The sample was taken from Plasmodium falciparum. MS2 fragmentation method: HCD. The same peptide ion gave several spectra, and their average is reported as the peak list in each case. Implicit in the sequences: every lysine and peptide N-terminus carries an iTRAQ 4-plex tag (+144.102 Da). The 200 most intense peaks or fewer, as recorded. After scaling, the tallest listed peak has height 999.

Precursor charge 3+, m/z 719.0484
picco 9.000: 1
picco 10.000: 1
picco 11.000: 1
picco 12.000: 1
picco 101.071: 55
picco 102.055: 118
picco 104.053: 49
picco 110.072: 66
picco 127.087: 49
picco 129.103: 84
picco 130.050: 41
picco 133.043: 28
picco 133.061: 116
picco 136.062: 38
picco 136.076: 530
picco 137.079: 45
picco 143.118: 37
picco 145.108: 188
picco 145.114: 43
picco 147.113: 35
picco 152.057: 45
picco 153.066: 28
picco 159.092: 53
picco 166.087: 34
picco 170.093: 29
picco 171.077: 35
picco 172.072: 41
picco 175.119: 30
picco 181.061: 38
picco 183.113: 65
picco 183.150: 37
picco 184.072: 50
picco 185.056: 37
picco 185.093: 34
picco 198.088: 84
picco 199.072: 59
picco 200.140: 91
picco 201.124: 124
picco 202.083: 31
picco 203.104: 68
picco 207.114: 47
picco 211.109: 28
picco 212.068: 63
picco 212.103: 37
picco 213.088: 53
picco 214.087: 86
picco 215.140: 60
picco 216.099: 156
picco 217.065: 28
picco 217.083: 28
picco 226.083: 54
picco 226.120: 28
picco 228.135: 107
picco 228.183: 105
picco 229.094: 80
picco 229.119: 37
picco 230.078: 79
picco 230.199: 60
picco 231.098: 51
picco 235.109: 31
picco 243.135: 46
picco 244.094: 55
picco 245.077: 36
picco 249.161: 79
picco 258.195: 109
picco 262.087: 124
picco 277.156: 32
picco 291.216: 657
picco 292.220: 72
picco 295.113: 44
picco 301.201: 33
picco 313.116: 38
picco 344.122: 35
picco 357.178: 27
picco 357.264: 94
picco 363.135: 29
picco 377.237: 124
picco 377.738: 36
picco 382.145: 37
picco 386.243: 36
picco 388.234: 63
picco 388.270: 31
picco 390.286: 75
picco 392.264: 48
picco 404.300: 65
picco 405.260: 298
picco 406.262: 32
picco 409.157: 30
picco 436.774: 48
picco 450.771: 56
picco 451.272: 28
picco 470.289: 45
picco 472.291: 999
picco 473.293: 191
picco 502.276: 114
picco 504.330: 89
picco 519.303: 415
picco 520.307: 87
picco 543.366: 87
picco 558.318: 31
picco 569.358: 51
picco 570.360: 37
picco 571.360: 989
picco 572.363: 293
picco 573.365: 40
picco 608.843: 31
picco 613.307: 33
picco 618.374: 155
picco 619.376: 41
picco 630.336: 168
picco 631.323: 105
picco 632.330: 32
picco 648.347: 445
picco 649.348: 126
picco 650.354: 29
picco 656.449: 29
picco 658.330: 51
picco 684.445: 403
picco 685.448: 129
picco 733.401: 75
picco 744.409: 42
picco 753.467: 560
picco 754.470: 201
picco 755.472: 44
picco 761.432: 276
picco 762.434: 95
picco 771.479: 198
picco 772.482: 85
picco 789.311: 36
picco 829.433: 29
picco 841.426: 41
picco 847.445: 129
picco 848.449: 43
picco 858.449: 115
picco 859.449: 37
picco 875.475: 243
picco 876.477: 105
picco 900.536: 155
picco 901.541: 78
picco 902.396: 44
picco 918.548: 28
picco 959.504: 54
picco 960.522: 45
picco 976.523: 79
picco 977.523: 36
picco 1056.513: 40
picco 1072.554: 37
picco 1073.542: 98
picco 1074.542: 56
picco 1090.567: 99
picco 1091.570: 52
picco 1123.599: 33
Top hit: IVDVISFM[+15.9949]NTNLENNK
Probability correct: 99%
Competing matches: -
Cleavages seen: 15 of 15
Ion assignments: 291.22 -> y(1)+ | 405.26 -> y(2)+ | 519.30 -> y(3)+ | 648.35 -> y(4)+ | 761.43 -> y(5)+ | 875.48 -> y(6)+ | 976.52 -> y(7)+ | 1090.57 -> y(8)+ | 258.20 -> b(1)+ | 357.26 -> b(2)+ | 472.29 -> b(3)+ | 571.36 -> b(4)+ | 684.45 -> b(5)+ | 771.48 -> b(6)+ | 918.55 -> b(7)+ | 388.23 -> y(2)-NH3+ | 502.28 -> y(3)-NH3+ | 630.34 -> y(4)-H2O+ | 631.32 -> y(4)-NH3+ | 744.41 -> y(5)-NH3+ | 858.45 -> y(6)-NH3+ | 959.50 -> y(7)-NH3+ | 1072.55 -> y(8)-H2O+ | 1073.54 -> y(8)-NH3+ | 753.47 -> b(6)-H2O+ | 900.54 -> b(7)-H2O+ | 230.20 -> a(1)+ | 543.37 -> a(4)+ | 656.45 -> a(5)+ | 183.11 -> int IS-H2O | 198.09 -> int NT-H2O | 200.14 -> int NL-CO | 201.12 -> int IS | 207.11 -> int SF-CO | 215.14 -> int LE-CO | 216.10 -> int NT | 226.08 -> int EN-H2O | 228.14 -> int NL | 229.09 -> int NN | 235.11 -> int SF | 243.14 -> int LE | 244.09 -> int EN | 262.09 -> int M[+15.9949]N | 295.11 -> int FM[+15.9949] | 357.18 -> int NLE | 363.14 -> int M[+15.9949]NT | 382.15 -> int SFM[+15.9949] | 409.16 -> int FM[+15.9949]N | 102.06 -> E immonium | 104.05 -> M immonium | 145.11 -> cleaved tag | 292.22 -> y(1)+ isotope | 406.26 -> y(2)+ isotope | 473.29 -> b(3)+ isotope | 520.31 -> y(3)+ isotope | 572.36 -> b(4)+ isotope | 573.37 -> b(4)+ 2nd isotope | 632.33 -> y(4)-NH3+ isotope | 649.35 -> y(4)+ isotope | 650.35 -> y(4)+ 2nd isotope | 685.45 -> b(5)+ isotope | 754.47 -> b(6)-H2O+ isotope | 755.47 -> b(6)-H2O+ 2nd isotope | 762.43 -> y(5)+ isotope | 772.48 -> b(6)+ isotope | 859.45 -> y(6)-NH3+ isotope | 876.48 -> y(6)+ isotope | 901.54 -> b(7)-H2O+ isotope | 960.52 -> y(7)-NH3+ isotope | 977.52 -> y(7)+ isotope | 1074.54 -> y(8)-NH3+ isotope | 1091.57 -> y(8)+ isotope